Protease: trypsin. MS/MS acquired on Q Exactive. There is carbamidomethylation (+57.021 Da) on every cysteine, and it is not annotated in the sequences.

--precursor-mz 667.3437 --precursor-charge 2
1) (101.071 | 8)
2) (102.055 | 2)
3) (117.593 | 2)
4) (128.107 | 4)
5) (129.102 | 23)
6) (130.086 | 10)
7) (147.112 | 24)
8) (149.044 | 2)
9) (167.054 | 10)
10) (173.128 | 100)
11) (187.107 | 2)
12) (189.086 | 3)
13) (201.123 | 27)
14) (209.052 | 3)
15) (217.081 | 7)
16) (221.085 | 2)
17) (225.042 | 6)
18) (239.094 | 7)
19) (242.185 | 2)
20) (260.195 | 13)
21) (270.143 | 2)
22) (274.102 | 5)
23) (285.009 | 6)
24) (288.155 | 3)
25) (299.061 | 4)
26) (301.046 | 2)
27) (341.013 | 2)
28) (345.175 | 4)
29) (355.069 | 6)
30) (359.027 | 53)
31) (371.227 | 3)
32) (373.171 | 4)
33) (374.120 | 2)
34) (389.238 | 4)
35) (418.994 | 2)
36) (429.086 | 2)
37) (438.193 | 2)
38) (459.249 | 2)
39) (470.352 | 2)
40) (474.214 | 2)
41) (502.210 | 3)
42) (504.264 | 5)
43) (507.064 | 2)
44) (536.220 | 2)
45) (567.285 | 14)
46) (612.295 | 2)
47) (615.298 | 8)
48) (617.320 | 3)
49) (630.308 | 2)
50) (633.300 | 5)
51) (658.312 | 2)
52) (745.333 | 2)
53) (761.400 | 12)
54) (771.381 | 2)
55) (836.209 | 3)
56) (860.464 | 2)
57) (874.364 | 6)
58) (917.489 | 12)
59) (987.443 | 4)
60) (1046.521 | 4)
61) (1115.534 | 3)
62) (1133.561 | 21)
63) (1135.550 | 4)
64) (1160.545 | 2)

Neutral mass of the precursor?
Neutral mass: 1332.673 Da; formula: (m/z − 1.00728) × 2.

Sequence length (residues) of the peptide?
12 amino acid residues.

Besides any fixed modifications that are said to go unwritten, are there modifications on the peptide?
No modifications to list.

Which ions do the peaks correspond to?
173.128	a2+
201.123	b2+
147.112	y1+
129.102	y1-H2O+
1133.561	y10+
567.285	y10++
260.195	y2+
917.489	y8+
761.400	y6+
130.086	y1-NH3+
615.298	y5-H2O+
217.081	SE internal
504.264	y4+
274.102	SEG internal
633.300	y5+
373.171	KED internal
1046.521	y9+
389.238	y3+
288.155	b3+
371.227	y3-H2O+
502.210	KEDE internal
189.086	SE-CO internal
860.464	y7+
187.107	VS internal
474.214	b5+
459.249	y8++
102.055	imm(E)
242.185	y2-H2O+
374.120	EDE internal
270.143	b3-H2O+

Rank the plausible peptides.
{"TVSEGVKEDELK": 0.99}

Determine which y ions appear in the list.
y1, y2, y3, y4, y5, y6, y7, y8, y9 and y10.

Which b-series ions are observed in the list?
b2, b3 and b5.

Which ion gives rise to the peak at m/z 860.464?
Peak m/z 860.464 -> y7+: the last 7 residues (VKEDELK), charge 1+.